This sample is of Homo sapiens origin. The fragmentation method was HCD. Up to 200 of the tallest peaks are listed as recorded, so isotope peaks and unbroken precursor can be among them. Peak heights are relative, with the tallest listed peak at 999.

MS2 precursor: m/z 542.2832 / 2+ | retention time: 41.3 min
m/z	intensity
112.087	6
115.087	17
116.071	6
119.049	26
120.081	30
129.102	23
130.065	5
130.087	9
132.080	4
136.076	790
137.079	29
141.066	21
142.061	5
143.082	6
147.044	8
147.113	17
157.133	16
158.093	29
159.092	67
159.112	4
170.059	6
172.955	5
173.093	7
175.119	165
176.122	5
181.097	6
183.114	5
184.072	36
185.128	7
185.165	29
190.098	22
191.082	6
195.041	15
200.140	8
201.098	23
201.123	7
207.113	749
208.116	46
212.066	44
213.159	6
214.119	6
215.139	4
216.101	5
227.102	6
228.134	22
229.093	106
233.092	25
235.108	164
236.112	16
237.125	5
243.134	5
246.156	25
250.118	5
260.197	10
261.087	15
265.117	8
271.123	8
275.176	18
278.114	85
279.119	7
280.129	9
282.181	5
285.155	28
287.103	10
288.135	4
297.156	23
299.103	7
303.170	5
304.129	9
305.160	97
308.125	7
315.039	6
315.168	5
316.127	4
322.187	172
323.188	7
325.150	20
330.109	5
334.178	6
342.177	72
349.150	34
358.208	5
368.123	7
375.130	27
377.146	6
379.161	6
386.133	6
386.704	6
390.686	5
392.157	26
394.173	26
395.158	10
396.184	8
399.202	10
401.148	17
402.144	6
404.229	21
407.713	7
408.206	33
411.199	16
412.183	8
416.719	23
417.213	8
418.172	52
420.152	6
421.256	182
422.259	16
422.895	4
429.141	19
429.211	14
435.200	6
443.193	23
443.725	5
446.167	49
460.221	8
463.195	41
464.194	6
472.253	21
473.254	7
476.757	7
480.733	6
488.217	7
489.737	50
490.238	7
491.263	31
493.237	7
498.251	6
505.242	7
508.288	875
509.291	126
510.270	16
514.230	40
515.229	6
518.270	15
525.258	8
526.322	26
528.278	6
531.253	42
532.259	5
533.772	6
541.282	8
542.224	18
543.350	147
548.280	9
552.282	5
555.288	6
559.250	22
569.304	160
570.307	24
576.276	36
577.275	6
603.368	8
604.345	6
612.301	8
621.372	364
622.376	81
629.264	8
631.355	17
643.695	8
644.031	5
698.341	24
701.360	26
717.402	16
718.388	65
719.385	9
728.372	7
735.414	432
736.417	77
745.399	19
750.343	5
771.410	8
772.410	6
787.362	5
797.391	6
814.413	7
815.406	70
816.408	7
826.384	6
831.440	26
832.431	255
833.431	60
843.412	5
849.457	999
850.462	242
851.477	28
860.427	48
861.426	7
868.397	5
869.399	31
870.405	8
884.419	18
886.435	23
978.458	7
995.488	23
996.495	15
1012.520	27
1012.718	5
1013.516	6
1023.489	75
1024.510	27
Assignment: AYNNLSVFR
Assignment confidence: almost certain, 99%
Runners-up: none
Calculated monoisotopic mass: 1082.5509 Da; Bond coverage: 8 of 8; Taxon: Homo sapiens
What each peak is: {"175.12": "y1", "322.19": "y2", "421.26": "y3", "508.29": "y4", "621.37": "y5", "735.41": "y6", "849.46": "y7", "1012.52": "y8", "235.11": "b2", "349.15": "b3", "463.20": "b4", "576.28": "b5", "158.09": "y1-NH3", "305.16": "y2-NH3", "404.23": "y3-NH3", "491.26": "y4-NH3", "604.35": "y5-NH3", "717.40": "y6-H2O", "718.39": "y6-NH3", "831.44": "y7-H2O", "832.43": "y7-NH3", "416.72": "y7-NH3 2+", "995.49": "y8-NH3", "498.25": "y8-NH3 2+", "446.17": "b4-NH3", "559.25": "b5-NH3", "207.11": "a2", "435.20": "a4", "548.28": "a5", "533.77": "precursor-NH3 2+", "183.11": "int. LS-H2O", "200.14": "int. NL-CO", "201.10": "int. NN-CO", "201.12": "int. LS", "228.13": "int. NL", "229.09": "int. NN", "250.12": "int. YN-CO", "278.11": "int. YN", "297.16": "int. NLS-H2O", "315.17": "int. NLS", "334.18": "int. SVF", "342.18": "int. NNL", "392.16": "int. YNN", "429.21": "int. NNLS", "505.24": "int. YNNL", "112.09": "immonium R-NH3", "120.08": "immonium F", "136.08": "immonium Y", "137.08": "immonium Y 13C", "176.12": "y1 13C", "208.12": "a2 13C", "236.11": "b2 13C", "279.12": "int. YN 13C", "323.19": "y2 13C", "422.26": "y3 13C", "464.19": "b4 13C", "509.29": "y4 13C", "577.28": "b5 13C", "622.38": "y5 13C", "736.42": "y6 13C", "833.43": "y7-NH3 13C", "850.46": "y7 13C", "996.50": "y8-NH3 13C", "1013.52": "y8 13C"}